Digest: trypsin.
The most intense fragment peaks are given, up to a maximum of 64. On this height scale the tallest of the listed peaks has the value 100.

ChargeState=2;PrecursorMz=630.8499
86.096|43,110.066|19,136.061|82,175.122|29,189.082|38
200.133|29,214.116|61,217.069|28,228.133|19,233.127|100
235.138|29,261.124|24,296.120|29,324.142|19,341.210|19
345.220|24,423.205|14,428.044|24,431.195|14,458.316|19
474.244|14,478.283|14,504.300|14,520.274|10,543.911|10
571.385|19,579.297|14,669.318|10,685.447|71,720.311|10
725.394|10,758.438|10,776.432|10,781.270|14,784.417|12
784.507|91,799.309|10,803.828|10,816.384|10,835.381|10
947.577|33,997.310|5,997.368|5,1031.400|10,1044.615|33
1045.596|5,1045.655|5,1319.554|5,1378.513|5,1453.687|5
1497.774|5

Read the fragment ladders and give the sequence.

With m/z 630.8499 and charge 2+, the precursor has a neutral mass of 1259.685 Da.

y series, C-terminal residue first, counted from water plus a proton (19.018):
y1 175.122: +156.104 = R
y3 345.220: +170.098 = possibly A + V, or G + L/I (order not shown)
y4 458.316: +113.096 = L/I
y5 571.385: +113.069 = L/I
y6 685.447: +114.062 = N
y7 784.507: +99.060 = V
y8 947.577: +163.070 = Y
y9 1044.615: +97.038 = P
Remainder from the last y ion to MH+: 216.08 = possibly D + T, or E + S (order not shown)

Reading, N- to C-terminus: [216.08]PYVNLL[170.098]R (unresolved stretches are given as masses). L = Leu or Ile.

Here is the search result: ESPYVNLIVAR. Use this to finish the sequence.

The gap of 216.08 is ES, calculated 216.075.
The gap of 170.098 is VA, calculated 170.106.
Its calculated mass is 1259.687 Da, and the precursor gives 1259.685.

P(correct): 99%
Explained peaks:
  175.122 y1
  345.220 y3
  458.316 y4
  571.385 y5
  685.447 y6
  784.507 y7
  947.577 y8
  1044.615 y9
  296.120 b3-H2O
  189.082 a2
  474.244 internal PYVN
  86.096 imm(L/I)